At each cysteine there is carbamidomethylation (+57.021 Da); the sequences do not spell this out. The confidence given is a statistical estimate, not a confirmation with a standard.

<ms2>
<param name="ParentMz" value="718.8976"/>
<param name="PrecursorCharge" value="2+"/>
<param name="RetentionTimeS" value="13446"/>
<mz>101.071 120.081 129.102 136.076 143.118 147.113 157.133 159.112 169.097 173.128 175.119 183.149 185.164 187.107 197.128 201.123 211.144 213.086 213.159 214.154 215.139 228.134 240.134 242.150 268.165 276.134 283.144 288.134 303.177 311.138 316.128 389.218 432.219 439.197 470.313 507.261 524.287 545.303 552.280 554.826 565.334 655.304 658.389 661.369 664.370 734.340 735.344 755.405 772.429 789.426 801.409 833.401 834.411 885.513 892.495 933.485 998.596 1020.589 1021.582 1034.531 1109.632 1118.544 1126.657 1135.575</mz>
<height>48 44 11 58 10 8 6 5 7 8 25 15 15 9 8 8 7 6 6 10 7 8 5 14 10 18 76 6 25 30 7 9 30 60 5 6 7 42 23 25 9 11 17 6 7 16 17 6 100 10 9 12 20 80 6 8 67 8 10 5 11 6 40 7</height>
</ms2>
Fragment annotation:
y1 +R: 175.119
y2 +Q: 303.177
y3 +E: 432.219
y4 +L: 545.303
y5 +I: 658.389
y6 +N: 772.429
y7 +I: 885.513
y8 +L: 998.596
y9 +Q: 1126.657
b2 +YF: 311.138
b3 +Q: 439.197
b4 +L: 552.280
b7 +INI: 892.495
y6-NH3: 755.405
y9-NH3: 1109.632
y9-H2O++: 554.826
a2: 283.144
a4: 524.287
QL-CO internal: 214.154
IN internal: 228.134
QL internal: 242.150
FQ internal: 276.134
FQL internal: 389.218
Imm-Q: 101.071
Imm-F: 120.081
Imm-Y: 136.076
Leading candidate: YFQLINILEQR
Match probability: 0.99
Modified residues: none; Calculated monoisotopic mass: 1435.7823 Da; Precursor error: -1.2 ppm; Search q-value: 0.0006; Measured neutral mass: 1435.781 Da; Order not fixed by the main ion series: Y1-F2

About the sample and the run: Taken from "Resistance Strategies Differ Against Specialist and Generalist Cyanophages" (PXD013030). The sample: organism: Synechococcus; treatment: uninfected. Digestion of the proteins employed trypsin. For these measurements the instrument was Q Exactive and fragmentation was done by HCD.